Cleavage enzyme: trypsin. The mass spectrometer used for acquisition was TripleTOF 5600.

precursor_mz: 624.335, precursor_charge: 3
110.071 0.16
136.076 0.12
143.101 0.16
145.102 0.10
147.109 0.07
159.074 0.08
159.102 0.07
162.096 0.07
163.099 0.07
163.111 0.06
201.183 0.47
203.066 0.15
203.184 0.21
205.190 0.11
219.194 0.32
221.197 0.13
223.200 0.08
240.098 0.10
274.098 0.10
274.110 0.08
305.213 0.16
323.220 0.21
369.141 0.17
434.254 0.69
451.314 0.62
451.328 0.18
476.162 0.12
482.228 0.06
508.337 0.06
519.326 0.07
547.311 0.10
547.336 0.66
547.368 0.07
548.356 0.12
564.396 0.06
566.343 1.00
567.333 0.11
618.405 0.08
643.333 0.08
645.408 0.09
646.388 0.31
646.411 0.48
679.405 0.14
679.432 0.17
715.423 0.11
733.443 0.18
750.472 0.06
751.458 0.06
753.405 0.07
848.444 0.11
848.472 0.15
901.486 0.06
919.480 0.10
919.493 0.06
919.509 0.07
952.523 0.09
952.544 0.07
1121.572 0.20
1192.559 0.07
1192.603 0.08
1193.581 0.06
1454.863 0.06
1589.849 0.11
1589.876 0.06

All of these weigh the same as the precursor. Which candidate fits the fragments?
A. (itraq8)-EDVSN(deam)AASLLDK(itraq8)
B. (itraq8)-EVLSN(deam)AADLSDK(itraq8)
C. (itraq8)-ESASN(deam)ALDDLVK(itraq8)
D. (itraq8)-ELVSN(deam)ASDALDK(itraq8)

D, i.e. (itraq8)-ELVSN(deam)ASDALDK(itraq8).

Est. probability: 0.99
Peak labels: y2 566.343, b1 434.254, b2 547.336, y1 451.314, b3 646.411, b8 1121.572, b4 733.443, y3 679.432, tag ion 305.213, internal SN(deam) 203.066, b5 848.472, b4-H2O 715.423, y6 952.523, b9 1192.603, a3 618.405, b6 919.509, y4 750.472, b6-H2O 901.486